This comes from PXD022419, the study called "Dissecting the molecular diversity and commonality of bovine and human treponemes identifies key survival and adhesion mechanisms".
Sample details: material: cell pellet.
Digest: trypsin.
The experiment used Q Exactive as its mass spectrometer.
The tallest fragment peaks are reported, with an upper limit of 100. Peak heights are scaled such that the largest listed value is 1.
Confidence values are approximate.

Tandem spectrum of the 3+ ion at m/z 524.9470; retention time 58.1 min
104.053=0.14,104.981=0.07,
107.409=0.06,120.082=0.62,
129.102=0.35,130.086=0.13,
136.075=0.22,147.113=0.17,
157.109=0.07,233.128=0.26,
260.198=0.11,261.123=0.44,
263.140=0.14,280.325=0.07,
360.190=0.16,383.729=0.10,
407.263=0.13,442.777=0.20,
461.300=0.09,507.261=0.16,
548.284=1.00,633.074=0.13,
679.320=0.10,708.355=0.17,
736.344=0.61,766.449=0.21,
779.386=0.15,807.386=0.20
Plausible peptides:
#1 RIYDMGAPYVFIK, probability 0.99
Modifications: none; Chemical formula: C75H113N17O18S; Monoisotopic mass: 1571.8170 Da; Error: +1.4 ppm; Protein match: pyridoxal kinase (HMPREF9195_00543, A0AA87THB8); Protein positions: 164-176
Annotated peaks: {"y1": 147.11, "y2": 260.20, "y3": 407.26, "y6": 766.45, "y6++": 383.73, "b4": 548.28, "b5": 679.32, "b6": 736.34, "b7": 807.39, "y1-H2O": 129.10, "y1-NH3": 130.09, "a6": 708.36, "a7": 779.39, "internal PY-CO": 233.13, "internal PY": 261.12, "internal YV": 263.14, "internal PYV": 360.19, "internal PYVF": 507.26, "immonium M": 104.05, "immonium F": 120.08, "immonium Y": 136.08}